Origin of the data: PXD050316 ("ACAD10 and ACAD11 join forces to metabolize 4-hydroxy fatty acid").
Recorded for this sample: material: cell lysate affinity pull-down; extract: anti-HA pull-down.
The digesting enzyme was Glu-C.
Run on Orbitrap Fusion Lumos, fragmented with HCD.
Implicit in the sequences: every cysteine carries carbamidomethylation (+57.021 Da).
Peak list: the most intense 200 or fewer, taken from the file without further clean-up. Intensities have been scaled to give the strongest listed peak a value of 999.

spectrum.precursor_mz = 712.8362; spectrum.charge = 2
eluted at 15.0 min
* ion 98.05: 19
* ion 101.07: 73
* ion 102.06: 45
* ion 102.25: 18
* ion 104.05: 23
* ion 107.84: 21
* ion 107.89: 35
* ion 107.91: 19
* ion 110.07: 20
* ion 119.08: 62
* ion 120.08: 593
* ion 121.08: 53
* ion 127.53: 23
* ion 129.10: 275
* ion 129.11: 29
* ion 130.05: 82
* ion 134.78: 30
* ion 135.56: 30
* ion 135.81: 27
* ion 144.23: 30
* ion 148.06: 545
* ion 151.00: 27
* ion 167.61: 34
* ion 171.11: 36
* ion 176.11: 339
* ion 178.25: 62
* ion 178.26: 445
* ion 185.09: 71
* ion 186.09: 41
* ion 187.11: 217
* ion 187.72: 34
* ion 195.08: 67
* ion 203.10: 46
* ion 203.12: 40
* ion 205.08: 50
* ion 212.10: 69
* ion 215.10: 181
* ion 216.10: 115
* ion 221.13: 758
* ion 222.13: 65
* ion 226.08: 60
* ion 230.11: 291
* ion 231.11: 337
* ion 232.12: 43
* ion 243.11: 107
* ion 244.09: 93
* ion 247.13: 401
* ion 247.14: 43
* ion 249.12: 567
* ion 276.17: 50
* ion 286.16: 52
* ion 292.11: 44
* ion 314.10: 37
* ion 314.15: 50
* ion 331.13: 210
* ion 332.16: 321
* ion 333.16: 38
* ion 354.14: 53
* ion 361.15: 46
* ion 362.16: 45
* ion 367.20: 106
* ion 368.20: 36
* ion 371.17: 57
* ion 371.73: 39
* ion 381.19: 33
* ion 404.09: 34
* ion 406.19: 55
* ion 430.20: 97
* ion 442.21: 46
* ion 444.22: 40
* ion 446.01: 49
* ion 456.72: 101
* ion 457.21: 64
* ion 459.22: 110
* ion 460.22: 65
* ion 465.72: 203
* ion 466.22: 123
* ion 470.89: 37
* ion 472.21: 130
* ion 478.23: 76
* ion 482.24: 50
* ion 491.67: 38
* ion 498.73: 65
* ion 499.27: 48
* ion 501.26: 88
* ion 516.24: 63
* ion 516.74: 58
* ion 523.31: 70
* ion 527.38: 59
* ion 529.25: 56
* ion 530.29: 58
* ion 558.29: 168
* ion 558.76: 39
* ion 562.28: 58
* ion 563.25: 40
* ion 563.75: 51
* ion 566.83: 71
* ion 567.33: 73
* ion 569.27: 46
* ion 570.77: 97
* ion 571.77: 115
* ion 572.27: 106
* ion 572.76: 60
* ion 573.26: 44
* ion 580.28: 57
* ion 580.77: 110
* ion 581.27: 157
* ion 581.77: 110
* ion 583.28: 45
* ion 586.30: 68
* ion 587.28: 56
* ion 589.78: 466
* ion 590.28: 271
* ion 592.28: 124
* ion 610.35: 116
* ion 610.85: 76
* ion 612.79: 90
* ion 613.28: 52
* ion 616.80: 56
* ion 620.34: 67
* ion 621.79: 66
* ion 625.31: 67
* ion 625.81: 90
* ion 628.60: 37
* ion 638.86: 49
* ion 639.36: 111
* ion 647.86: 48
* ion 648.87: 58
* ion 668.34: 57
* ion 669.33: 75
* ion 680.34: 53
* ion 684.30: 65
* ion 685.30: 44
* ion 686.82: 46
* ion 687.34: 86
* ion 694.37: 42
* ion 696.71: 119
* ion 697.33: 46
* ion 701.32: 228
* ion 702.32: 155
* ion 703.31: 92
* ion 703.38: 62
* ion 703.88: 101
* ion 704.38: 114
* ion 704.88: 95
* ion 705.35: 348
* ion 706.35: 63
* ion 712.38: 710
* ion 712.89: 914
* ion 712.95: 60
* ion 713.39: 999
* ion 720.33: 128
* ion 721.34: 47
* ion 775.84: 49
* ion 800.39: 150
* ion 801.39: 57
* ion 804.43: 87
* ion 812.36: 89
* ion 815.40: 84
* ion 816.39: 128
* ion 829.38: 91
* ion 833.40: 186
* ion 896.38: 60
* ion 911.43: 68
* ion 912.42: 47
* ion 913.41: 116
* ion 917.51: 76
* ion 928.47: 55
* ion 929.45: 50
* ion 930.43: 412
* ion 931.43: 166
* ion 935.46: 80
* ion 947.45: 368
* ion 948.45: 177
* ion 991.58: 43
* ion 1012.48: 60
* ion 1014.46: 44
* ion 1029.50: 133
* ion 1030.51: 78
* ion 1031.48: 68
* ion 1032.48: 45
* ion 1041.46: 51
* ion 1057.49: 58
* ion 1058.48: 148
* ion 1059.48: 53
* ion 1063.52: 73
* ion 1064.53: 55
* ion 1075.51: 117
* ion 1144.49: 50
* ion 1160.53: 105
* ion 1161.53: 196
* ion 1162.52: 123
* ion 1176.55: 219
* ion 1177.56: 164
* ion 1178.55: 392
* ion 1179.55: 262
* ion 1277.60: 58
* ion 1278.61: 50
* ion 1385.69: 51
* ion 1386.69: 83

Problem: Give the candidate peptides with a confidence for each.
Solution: FTTQNQKSQDVE
Confidence: 0.99

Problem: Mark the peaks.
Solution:
148.06: y1
247.13: y2
705.35: y6
833.40: y7
947.45: y8
1075.51: y9
1176.55: y10
249.12: b2
478.23: b4
592.28: b5
720.33: b6
935.46: b8
1063.52: b9
1178.55: b10
589.78: b10++
130.05: y1-H2O
815.40: y7-H2O
1057.49: y9-H2O
1058.48: y9-NH3
529.25: y9-H2O++
231.11: b2-H2O
332.16: b3-H2O
460.22: b4-H2O
703.31: b6-NH3
1160.53: b10-H2O
1161.53: b10-NH3
580.77: b10-H2O++
581.27: b10-NH3++
221.13: a2
185.09: TT-H2O internal
187.11: DV-CO internal
203.10: TT internal
212.10: TQ-H2O internal
215.10: DV internal
216.10: SQ internal
230.11: TQ internal
243.11: QN internal
244.09: QD internal
331.13: SQD internal
371.17: QNQ internal
430.20: SQDV internal
459.22: KSQD internal
499.27: QNQK internal
101.07: Q immonium
102.06: E immonium
120.08: F immonium
121.08: F immonium isotope
222.13: a2 isotope
232.12: b2-H2O isotope
581.77: b10-NH3++ isotope
590.28: b10++ isotope
706.35: y6 isotope
721.34: b6 isotope
948.45: y8 isotope
1059.48: y9-NH3 isotope
1064.53: b9 isotope
1162.52: b10-NH3 isotope
1177.56: y10 isotope
1179.55: b10 isotope

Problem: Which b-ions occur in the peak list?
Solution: b2, b4, b5, b6, b8, b9 and b10.

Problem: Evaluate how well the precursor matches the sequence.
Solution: Using the theoretical m/z of 712.8362, one obtains an error of -0.1 ppm.